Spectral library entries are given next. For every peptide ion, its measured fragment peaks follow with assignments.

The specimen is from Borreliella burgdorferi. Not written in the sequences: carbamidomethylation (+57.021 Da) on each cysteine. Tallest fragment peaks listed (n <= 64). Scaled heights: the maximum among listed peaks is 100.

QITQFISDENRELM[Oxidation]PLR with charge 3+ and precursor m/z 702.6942
> [110.072,5]
> [119.082,5]
> [120.081,7] "imm(F)"
> [129.066,9]
> [129.103,28]
> [130.087,6]
> [136.076,16]
> [147.113,10]
> [157.134,7]
> [169.134,4]
> [175.119,14] "y1+"
> [196.145,25]
> [197.129,22]
> [200.140,12]
> [201.124,8] "internal-IS"
> [212.103,6] "internal-TQ-H2O"
> [214.155,42] "a2+"
> [224.140,9] "b2-H2O+"
> [227.176,4]
> [228.135,12]
> [230.114,16] "internal-TQ"
> [230.150,12]
> [242.150,8] "b2+"
> [258.145,6]
> [325.188,7] "b3-H2O+"
> [326.172,13] "b3-NH3+"
> [341.219,5]
> [343.198,7] "b3+"
> [368.230,5] "y3-NH3+"
> [385.256,6] "y3+"
> [436.220,4]
> [454.231,7] "b4-NH3+"
> [490.787,8] "y8-CH4SO++"
> [522.785,6] "y8++"
> [555.309,12] "y9-CH4SO++"
> [587.308,10] "y9++"
> [601.301,4] "b5-NH3+"
> [645.333,7]
> [656.337,20] "y11-CH4SO++"
> [674.361,8]
> [675.359,27]
> [686.384,6]
> [687.387,7]
> [688.337,35] "y11++"
> [696.691,20] "p-H2O+++"
> [712.879,28] "y12-CH4SO++"
> [744.878,29] "y12++"
> [786.414,41]
> [818.413,40]
> [841.930,11]
> [850.444,19] "y14-CH4SO++"
> [873.931,14] "y14-NH3++"
> [882.442,10] "y14++"
> [882.943,13] "y14++ iso1"
> [884.433,6]
> [900.967,100] "y15-CH4SO++"
> [932.966,51] "y15++"
> [949.482,6]
> [957.505,4] "y16-CH4SO++"
> [983.507,7]
> [989.513,6] "y16++"
> [1004.481,5]
> [1062.565,8]
> [1294.635,6]
Est. probability: 0.99